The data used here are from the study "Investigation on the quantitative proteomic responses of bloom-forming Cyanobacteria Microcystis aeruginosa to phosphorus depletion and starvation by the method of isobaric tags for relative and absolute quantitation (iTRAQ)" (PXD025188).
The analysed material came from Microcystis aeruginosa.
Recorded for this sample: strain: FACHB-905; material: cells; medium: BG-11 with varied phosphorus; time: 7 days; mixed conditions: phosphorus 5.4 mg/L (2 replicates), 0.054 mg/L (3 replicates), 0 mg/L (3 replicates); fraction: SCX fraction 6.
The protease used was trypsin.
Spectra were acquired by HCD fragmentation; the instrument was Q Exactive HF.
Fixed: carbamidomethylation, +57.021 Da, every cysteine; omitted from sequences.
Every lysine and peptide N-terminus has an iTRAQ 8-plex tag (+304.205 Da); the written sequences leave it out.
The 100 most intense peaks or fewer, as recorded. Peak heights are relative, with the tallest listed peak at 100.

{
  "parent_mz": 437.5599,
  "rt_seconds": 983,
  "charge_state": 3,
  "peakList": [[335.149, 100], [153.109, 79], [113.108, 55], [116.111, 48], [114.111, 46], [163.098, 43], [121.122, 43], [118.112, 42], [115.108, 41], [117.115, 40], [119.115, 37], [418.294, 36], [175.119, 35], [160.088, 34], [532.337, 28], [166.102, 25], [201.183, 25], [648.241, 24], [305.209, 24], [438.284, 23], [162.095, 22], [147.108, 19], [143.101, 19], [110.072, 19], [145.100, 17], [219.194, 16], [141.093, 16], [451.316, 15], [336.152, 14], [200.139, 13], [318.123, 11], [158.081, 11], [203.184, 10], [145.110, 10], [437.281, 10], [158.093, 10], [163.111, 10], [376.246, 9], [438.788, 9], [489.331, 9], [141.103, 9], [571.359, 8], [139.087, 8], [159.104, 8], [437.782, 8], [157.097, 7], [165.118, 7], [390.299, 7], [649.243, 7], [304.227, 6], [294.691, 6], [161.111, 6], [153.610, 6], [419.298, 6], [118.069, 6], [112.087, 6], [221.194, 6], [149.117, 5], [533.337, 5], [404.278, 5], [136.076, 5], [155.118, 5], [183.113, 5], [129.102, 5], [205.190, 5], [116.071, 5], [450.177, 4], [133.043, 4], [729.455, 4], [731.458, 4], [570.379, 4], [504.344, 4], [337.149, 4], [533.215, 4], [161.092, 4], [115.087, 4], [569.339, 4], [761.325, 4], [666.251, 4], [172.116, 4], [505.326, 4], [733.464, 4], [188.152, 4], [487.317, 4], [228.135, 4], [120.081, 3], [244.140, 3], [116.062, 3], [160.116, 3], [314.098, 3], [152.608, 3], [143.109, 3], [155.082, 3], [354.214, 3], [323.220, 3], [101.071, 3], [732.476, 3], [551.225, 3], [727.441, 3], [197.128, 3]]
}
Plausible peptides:
1. INIDTDCR (99%)
PTMs: only the fixed ones | Formula: C46[13C]7H91N16[15N]O19S | Error: -1.9 ppm | Share of listed intensity explained: 48% | From protein: Fructose-1,6-bisphosphate aldolase (fbaA, B0JLP5) | Protein positions: 274-281 | Species: Microcystis aeruginosa | Order not fixed by the main ion series: none
Peak labels:
112.087  imm R-NH3
113.108  reporter
114.111  reporter
115.108  reporter
116.111  reporter
117.115  reporter
118.112  reporter
119.115  reporter
121.122  reporter
133.043  imm C(cam)
158.093  y1-NH3
175.119  y1
318.123  y2-NH3
335.149  y2
336.152  y2 iso1
390.299  a1
418.294  b1
419.298  b1 iso1
450.177  y3
504.344  a2
532.337  b2
533.215  y4-H2O
533.337  b2 iso1
551.225  y4
648.241  y5-H2O
649.243  y5-H2O iso1
666.251  y5
761.325  y6-H2O